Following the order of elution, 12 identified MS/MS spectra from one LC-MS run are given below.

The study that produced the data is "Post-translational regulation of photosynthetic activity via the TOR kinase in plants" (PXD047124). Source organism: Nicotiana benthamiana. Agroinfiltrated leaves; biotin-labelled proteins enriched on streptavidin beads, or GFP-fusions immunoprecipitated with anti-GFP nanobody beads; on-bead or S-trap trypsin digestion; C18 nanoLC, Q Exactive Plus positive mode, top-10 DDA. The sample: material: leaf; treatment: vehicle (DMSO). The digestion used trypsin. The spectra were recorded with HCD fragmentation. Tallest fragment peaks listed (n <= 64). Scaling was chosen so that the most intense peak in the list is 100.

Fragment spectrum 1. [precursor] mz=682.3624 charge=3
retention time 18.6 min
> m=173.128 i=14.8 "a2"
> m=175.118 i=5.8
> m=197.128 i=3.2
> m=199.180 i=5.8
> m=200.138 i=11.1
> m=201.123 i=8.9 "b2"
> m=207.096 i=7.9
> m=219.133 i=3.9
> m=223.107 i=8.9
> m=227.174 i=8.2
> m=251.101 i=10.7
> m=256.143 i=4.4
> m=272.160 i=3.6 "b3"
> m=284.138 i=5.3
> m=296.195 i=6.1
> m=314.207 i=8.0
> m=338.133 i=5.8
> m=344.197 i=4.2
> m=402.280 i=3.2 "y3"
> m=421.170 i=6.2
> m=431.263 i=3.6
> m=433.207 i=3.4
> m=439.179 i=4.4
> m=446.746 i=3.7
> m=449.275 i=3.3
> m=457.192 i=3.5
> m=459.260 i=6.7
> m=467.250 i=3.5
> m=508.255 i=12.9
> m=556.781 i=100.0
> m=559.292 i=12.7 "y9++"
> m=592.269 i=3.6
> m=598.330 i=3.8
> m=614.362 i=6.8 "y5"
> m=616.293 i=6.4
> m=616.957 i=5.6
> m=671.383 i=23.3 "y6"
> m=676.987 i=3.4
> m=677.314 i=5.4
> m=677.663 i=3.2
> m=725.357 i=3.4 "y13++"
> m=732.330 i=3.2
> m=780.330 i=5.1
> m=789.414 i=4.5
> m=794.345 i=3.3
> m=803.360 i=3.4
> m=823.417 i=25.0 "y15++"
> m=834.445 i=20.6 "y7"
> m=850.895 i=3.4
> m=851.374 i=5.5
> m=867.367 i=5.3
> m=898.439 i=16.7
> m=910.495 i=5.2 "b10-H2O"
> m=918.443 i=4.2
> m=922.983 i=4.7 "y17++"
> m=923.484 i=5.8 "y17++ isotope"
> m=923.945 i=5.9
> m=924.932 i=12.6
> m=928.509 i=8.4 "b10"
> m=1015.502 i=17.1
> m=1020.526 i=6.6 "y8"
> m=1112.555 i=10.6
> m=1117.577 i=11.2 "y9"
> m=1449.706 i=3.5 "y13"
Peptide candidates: {"TVAKPVASSSPWYGPDRVK": "very high, 99%"}

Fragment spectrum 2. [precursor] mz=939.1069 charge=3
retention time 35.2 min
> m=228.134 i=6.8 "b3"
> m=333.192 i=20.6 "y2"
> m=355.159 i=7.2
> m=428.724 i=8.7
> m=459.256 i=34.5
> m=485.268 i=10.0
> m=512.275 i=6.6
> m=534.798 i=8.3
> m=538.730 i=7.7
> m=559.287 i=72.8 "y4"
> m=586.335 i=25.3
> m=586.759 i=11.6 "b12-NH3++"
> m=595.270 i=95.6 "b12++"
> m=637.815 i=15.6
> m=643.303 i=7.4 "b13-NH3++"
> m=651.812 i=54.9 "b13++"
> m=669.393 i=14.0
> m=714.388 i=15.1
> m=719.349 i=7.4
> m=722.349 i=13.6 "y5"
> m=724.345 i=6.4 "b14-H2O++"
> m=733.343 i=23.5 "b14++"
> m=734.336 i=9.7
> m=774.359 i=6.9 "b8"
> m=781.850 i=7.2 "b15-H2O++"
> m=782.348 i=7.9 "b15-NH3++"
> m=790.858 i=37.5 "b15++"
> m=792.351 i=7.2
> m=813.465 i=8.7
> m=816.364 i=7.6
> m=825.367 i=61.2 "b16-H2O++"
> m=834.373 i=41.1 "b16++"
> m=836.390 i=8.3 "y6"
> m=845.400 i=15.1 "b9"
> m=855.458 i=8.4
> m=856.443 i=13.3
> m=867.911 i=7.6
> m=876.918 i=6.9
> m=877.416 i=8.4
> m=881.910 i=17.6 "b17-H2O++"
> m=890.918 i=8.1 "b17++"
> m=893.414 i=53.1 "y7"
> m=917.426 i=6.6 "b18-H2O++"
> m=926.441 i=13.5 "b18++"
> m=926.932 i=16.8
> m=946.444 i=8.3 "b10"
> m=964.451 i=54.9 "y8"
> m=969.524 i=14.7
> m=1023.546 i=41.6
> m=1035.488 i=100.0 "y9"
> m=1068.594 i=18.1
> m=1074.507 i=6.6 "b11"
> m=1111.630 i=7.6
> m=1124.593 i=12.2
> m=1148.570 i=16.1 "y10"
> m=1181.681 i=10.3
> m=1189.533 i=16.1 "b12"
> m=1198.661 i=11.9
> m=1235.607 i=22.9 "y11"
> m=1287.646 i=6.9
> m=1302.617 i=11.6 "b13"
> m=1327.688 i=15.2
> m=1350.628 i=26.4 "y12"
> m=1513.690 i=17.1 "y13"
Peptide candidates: {"IGGANHSHATQDLYDSIAAGNYPEWK": "very high, 99%"}

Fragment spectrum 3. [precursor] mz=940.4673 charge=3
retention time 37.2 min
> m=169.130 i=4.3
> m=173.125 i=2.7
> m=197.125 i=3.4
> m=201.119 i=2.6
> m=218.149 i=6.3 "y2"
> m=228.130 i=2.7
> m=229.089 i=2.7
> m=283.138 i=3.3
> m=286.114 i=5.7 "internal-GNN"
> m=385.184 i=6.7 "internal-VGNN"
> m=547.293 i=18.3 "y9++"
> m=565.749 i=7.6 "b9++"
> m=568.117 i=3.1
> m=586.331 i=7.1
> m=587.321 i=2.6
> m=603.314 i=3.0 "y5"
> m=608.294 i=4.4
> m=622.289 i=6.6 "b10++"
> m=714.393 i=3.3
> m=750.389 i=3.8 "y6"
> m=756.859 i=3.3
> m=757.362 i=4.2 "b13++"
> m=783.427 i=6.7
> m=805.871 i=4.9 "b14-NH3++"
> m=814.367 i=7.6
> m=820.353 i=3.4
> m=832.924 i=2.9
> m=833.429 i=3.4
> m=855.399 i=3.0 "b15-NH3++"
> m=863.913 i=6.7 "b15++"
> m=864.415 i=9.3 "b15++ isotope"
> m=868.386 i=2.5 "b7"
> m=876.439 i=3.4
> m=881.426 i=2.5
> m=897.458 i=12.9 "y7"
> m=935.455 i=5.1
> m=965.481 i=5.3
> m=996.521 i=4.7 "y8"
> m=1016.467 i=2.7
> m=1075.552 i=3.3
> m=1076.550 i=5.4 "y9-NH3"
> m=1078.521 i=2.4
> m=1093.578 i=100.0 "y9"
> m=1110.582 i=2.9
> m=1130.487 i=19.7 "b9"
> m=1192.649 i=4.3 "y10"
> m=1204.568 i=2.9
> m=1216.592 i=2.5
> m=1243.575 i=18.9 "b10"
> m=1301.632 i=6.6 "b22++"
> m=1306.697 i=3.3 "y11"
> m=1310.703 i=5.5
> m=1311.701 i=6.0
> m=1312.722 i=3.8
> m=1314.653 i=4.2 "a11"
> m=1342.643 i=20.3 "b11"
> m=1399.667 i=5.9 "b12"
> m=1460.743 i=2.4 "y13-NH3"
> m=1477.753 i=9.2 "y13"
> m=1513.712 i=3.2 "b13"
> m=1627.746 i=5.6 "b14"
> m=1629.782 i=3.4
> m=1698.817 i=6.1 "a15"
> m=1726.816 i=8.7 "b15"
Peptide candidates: {"FYTREGNFDLVGNNVPVFFNRDAK": "very high, 99%"}

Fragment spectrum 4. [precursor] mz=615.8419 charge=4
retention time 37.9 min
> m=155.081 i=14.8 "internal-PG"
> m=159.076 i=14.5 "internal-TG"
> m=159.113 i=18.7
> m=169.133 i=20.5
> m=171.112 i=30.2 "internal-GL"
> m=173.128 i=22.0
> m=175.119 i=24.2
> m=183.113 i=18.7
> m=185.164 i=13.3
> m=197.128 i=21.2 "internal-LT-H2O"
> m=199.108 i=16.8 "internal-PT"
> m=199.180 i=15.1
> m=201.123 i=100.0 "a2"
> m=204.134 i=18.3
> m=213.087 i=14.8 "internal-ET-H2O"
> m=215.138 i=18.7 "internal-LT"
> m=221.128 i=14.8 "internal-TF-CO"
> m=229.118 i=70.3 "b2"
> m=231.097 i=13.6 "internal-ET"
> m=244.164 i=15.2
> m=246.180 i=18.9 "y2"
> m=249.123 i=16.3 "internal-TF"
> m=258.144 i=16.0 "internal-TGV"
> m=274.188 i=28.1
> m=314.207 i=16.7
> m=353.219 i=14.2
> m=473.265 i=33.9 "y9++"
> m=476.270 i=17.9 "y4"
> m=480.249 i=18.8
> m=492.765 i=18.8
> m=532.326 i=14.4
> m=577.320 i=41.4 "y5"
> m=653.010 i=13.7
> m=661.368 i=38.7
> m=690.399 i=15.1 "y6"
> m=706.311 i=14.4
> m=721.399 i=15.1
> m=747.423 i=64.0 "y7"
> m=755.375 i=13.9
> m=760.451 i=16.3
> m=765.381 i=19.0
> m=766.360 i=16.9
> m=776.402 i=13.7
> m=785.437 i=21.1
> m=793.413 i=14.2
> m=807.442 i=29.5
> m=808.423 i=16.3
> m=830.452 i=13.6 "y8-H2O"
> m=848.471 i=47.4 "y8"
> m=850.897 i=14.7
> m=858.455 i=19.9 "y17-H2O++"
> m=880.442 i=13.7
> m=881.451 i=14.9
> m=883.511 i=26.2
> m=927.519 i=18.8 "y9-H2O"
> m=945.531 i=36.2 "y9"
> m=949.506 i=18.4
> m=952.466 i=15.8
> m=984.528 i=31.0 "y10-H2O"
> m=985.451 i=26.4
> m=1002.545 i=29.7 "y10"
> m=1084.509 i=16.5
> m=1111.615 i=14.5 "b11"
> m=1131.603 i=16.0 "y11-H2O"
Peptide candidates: {"VETGVLKPGMVVTFGPTGLTTEVK": "high, 90%"}

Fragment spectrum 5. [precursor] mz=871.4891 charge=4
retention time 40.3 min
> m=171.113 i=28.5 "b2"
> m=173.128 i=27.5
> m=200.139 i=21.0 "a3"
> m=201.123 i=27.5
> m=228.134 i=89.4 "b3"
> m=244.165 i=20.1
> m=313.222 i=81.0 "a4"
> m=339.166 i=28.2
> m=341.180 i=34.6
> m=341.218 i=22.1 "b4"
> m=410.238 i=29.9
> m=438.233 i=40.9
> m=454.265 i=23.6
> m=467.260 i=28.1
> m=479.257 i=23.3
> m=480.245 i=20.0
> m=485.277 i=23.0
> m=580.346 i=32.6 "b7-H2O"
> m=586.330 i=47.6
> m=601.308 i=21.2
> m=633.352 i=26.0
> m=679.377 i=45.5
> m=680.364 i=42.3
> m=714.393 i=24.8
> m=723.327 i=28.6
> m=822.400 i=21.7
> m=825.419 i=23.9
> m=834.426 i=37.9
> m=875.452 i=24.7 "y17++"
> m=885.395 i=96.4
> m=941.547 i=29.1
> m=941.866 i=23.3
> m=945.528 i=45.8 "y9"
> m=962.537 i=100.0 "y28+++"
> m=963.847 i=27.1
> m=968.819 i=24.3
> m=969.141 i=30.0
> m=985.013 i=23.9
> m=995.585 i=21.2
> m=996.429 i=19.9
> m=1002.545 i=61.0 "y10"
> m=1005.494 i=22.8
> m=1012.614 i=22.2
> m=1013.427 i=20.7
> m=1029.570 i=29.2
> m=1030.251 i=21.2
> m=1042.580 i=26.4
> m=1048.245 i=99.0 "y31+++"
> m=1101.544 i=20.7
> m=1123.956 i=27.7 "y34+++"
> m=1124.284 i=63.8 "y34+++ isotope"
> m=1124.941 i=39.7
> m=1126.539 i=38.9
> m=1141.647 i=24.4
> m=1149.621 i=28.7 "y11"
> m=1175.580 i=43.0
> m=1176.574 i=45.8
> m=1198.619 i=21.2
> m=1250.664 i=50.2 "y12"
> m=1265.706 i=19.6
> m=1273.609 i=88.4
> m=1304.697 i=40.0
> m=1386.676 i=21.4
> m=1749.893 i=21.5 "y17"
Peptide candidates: {"IGGIGTVPVGRVETGVLKPGM[+15.9949]VVTFGPTGLTTEVK": "high, 90%"}

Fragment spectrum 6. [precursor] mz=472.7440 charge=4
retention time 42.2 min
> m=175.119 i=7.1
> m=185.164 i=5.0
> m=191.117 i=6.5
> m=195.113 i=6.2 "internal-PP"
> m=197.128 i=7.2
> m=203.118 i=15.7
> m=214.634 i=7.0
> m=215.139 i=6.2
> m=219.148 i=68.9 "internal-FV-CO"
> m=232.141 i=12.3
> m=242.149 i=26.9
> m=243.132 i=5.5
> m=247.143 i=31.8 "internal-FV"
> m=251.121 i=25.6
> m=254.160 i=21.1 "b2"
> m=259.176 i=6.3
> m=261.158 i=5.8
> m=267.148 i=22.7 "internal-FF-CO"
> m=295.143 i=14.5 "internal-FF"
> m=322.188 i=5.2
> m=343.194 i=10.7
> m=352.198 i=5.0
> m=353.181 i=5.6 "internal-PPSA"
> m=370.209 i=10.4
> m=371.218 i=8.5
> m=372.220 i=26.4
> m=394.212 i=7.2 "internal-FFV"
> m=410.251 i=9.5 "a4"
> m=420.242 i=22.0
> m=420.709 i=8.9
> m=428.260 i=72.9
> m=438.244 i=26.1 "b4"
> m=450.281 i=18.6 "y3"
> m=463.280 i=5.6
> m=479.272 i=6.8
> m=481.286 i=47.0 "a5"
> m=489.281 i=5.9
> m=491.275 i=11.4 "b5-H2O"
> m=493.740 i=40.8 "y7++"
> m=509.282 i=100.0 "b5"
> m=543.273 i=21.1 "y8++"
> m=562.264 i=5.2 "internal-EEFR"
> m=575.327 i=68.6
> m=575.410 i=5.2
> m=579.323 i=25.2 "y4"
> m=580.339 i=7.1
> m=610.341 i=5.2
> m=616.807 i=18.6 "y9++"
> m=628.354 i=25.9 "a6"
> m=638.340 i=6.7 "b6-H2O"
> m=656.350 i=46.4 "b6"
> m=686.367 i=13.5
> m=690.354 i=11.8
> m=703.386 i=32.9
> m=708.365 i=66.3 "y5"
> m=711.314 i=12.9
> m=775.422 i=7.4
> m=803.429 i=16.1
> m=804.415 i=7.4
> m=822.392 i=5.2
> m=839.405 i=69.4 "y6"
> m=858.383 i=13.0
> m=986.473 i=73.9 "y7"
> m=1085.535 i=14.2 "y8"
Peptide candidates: {"RPPSAFFVFMEEFRK": "very high, 99%"}

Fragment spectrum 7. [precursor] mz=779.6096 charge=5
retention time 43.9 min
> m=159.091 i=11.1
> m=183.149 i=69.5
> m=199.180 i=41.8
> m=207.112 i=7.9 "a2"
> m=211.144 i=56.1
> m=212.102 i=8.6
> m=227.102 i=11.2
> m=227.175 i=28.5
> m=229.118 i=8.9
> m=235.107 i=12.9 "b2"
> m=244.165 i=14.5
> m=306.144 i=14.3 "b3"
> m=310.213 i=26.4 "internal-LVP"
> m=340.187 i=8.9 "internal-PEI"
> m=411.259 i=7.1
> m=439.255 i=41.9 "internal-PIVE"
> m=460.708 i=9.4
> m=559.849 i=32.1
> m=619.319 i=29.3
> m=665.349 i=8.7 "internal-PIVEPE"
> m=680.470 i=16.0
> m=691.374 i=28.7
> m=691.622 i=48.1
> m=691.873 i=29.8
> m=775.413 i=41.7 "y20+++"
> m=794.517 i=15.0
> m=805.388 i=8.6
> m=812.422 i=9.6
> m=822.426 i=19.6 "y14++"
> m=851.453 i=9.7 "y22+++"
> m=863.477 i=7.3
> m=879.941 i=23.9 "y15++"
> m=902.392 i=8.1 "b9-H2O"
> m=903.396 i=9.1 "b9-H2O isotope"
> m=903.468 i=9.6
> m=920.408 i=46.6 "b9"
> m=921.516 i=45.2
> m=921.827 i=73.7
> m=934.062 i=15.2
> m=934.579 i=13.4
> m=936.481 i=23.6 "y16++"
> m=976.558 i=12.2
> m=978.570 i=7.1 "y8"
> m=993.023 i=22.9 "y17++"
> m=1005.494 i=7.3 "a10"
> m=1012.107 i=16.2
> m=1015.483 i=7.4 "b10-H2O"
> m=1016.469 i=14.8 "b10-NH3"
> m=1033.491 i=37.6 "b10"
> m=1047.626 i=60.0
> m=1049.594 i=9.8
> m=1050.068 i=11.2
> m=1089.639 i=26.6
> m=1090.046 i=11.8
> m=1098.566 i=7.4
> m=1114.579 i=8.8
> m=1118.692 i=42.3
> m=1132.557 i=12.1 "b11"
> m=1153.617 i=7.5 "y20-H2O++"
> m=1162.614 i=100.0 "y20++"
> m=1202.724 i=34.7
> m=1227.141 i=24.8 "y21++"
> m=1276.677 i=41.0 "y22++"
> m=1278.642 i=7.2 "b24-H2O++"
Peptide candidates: {"YAAISQDNGLVPIVEPEILLDGEHNIDRTFEVAKK": "high, 90%"}

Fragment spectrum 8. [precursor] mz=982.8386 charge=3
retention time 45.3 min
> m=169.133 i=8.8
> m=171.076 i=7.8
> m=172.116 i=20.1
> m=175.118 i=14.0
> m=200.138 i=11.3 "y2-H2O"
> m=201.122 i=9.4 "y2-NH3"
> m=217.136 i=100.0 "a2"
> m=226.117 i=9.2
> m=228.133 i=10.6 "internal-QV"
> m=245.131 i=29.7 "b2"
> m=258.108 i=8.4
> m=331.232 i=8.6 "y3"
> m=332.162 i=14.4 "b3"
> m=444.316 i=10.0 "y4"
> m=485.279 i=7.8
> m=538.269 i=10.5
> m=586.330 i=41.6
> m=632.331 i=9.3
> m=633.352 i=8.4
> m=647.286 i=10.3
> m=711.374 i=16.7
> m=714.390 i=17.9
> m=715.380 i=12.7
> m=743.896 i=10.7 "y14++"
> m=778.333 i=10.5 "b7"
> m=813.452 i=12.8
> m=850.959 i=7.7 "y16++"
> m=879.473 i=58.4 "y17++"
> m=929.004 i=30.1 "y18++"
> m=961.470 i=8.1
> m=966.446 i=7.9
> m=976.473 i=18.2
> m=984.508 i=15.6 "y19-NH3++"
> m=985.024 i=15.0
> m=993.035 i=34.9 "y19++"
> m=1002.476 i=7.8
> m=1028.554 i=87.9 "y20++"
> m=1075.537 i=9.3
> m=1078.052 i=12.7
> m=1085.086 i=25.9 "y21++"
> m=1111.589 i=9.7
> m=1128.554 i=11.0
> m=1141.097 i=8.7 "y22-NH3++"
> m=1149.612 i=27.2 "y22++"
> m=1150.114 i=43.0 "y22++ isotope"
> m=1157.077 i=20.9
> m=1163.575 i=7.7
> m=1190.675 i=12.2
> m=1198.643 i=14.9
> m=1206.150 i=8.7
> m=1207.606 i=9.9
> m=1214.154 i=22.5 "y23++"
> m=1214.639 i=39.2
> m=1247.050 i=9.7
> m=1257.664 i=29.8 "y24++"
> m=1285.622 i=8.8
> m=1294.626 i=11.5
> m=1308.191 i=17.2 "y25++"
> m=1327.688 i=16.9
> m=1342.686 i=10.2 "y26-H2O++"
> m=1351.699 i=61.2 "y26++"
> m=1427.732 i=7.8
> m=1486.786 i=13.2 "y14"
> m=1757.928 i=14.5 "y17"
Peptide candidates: {"MISTSEEIAQVGTISANGEREIGELIAK": "very high, 99%"}

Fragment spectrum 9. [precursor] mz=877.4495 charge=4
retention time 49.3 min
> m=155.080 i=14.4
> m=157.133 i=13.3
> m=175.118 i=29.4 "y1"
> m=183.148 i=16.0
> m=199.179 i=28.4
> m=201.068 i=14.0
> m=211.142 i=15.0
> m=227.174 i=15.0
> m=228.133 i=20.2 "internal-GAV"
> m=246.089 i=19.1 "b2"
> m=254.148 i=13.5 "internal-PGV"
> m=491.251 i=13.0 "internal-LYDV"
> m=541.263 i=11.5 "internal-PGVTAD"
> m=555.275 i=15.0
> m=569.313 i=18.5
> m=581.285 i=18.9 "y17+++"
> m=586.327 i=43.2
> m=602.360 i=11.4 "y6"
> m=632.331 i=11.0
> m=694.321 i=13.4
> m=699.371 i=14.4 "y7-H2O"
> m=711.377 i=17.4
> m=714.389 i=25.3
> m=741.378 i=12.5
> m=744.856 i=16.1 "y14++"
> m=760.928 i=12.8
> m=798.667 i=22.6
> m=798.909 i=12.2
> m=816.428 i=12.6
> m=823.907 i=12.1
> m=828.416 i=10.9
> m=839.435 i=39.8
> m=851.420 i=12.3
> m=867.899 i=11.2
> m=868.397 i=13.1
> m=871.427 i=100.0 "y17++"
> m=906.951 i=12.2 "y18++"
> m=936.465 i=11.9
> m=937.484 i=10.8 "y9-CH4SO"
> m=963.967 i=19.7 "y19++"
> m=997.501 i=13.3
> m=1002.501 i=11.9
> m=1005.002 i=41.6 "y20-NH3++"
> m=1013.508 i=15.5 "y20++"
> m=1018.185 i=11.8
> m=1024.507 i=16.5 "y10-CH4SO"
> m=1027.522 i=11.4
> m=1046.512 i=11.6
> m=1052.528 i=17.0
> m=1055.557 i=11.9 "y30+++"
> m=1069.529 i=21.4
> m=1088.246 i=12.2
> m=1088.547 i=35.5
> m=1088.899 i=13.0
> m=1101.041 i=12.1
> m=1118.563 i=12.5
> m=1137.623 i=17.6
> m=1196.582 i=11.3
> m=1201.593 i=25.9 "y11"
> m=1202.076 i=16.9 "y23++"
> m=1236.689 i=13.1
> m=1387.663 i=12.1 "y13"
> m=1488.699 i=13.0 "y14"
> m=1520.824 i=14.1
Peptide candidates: {"MNPLVSVLHLYDVVNAPGVTADISHM[+15.9949]DTGAVVR": "high, 90%"}

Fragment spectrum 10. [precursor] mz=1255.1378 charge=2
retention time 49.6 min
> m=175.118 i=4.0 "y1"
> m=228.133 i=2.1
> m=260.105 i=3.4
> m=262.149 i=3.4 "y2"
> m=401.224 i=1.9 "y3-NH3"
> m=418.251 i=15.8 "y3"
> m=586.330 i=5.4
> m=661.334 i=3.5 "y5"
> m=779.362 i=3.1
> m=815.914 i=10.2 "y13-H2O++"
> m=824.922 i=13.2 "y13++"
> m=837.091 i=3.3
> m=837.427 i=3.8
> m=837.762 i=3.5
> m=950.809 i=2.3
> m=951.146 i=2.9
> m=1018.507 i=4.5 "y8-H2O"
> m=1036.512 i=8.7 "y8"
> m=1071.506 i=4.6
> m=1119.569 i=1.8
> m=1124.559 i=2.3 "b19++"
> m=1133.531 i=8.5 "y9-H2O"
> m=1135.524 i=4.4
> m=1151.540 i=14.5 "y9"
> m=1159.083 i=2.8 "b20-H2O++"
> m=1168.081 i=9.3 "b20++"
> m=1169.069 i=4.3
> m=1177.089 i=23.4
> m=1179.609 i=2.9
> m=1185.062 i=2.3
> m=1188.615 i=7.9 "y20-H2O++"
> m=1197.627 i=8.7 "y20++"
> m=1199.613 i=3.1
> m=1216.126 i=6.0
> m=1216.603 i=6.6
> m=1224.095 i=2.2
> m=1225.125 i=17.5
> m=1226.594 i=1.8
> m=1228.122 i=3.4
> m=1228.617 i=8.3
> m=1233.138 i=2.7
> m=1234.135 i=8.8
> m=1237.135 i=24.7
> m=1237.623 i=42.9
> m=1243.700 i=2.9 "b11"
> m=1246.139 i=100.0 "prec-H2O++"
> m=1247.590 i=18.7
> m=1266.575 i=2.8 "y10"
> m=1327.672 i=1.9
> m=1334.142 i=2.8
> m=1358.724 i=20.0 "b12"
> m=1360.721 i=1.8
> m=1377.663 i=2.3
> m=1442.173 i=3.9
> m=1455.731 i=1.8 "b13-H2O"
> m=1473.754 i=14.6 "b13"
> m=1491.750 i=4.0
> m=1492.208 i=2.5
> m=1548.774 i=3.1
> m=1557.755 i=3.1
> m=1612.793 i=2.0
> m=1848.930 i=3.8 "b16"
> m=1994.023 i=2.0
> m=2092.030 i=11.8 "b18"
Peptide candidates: {"DITLGFVDLLRDDFVEQDRSR": "high, 90%"}

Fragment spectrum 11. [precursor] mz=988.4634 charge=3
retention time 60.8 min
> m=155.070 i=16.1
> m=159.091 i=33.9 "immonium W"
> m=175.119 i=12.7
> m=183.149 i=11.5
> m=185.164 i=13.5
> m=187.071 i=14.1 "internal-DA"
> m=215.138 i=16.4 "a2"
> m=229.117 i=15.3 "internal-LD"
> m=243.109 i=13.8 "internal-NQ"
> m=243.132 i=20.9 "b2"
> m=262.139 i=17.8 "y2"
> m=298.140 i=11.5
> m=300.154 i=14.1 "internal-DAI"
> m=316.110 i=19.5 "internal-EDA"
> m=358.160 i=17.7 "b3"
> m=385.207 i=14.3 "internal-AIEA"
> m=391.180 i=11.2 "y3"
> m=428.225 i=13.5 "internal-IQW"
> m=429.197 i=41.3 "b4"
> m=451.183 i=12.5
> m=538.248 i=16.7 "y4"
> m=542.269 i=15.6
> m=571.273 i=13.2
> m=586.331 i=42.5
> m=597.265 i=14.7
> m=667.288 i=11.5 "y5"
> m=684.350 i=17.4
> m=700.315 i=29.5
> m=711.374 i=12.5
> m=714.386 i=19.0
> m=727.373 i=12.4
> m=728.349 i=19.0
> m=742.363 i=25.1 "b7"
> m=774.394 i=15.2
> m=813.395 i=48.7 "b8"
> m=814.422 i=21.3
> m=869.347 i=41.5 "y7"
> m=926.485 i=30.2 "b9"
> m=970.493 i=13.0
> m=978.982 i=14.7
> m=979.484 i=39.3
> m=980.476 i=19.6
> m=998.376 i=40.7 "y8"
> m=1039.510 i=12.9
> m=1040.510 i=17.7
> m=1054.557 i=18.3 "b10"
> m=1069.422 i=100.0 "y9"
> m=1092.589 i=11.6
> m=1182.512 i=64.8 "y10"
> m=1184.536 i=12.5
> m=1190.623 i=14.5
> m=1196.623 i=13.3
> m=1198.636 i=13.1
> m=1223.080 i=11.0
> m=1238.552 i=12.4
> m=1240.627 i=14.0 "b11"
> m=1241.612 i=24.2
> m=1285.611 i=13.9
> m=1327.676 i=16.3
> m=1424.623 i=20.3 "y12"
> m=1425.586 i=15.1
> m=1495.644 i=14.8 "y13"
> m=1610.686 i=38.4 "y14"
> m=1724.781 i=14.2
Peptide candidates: {"IEDAIEAAIQWLDANQLAESDEFEDK": "very high, 99%"}

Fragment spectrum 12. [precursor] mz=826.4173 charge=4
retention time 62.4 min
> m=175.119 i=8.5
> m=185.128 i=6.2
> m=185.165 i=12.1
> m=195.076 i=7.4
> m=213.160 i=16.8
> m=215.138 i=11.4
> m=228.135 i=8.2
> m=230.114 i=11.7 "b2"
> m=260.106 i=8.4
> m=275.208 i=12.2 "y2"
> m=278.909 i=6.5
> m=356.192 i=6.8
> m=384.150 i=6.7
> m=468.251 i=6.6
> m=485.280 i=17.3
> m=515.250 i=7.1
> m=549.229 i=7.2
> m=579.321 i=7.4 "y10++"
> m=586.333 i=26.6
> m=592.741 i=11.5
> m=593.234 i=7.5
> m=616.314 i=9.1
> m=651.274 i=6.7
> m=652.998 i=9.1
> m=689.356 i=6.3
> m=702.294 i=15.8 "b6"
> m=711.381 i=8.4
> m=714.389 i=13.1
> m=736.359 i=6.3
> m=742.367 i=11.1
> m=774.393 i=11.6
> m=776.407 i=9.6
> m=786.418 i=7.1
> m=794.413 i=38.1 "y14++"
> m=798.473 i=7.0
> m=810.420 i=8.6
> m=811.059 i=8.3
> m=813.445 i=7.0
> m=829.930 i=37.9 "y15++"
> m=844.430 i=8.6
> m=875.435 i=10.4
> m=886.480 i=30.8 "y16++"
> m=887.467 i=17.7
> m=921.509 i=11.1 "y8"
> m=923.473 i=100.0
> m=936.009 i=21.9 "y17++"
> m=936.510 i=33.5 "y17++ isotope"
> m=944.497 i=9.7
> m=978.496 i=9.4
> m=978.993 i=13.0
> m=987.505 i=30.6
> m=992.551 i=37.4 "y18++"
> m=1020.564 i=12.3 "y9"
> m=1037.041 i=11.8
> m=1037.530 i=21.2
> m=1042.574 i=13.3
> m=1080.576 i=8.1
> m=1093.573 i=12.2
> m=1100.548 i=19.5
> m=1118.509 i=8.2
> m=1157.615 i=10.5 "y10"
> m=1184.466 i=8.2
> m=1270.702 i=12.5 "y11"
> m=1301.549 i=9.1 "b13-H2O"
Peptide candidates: {"TQDEEVGDGTTSVIVLAGEMLHVAEAFIDKK": "high, 90%"}